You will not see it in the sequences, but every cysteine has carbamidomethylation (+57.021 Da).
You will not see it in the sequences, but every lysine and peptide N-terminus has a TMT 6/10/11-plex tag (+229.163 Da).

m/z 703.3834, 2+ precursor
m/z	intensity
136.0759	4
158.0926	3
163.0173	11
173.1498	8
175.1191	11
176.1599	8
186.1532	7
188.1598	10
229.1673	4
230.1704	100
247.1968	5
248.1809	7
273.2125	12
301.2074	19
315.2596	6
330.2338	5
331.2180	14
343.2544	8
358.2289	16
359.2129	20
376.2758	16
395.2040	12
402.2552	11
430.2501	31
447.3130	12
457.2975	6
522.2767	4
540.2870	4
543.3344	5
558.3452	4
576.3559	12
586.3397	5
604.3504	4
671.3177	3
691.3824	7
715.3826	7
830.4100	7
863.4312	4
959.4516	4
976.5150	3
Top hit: AEIGDDEAK (secure, 99%)
Modified residues: only the fixed ones | Theoretical neutral mass: 1404.7502 Da | Precursor mass error: +1.4 ppm | Explained intensity: 58% | Bonds covered: 7 of 8 | Neutral mass: 1404.752 Da | Order taken from the database: G4-D5
Ion assignments: 230.1704 [intact tag], 430.2501 [b2], 301.2074 [b1], 376.2758 [y1], 447.3130 [y2], 273.2125 [a1], 576.3559 [y3], 402.2552 [a2], 830.4100 [b6], 715.3826 [b5], 691.3824 [y4], 543.3344 [b3], 959.4516 [b7], 863.4312 [y6], 558.3452 [y3-H2O], 976.5150 [y7]

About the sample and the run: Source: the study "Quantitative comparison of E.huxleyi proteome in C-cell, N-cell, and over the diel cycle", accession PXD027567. Source organism: Emiliania huxleyi. The proteins were cleaved with trypsin. Spectra were recorded on Q Exactive HF using HCD fragmentation.